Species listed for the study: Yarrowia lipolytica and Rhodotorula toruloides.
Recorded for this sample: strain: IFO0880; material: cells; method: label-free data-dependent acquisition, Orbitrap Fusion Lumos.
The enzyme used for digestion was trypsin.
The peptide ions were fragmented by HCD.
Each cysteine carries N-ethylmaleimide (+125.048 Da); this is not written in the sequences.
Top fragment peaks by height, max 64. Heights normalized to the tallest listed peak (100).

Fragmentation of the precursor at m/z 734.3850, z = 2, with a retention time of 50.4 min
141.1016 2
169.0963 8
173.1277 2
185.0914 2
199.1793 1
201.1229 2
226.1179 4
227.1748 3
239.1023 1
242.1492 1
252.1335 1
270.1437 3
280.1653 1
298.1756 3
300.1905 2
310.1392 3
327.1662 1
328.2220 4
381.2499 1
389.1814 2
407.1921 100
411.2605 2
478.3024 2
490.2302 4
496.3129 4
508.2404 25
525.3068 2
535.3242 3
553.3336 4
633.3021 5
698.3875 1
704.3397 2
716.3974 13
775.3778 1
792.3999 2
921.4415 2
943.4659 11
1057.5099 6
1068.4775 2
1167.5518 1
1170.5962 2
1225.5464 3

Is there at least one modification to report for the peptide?
Modifications to report: none.

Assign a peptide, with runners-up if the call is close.
1. PSIINPAAAPMSNGK, 99%

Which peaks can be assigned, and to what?
b2+ 185.0914
b3-H2O+ 280.1653
b3+ 298.1756
b4+ 411.2605
b5+ 525.3068
y6+ 633.3021
y7+ 704.3397
y8+ 775.3778
y10+ 943.4659
y11+ 1057.5099
y12+ 1170.5962

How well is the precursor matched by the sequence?
The mass error is +0.2 ppm, as the calculated m/z is 734.3849.

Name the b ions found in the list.
b2, b3, b4 and b5.

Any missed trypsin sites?
No, none.

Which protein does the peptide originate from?
ATP citrate synthase (Rt10032_c10g4086, A0A511KI61, Rhodotorula toruloides), residues 276 to 290; the same sequence is also encoded elsewhere (other genes: 3).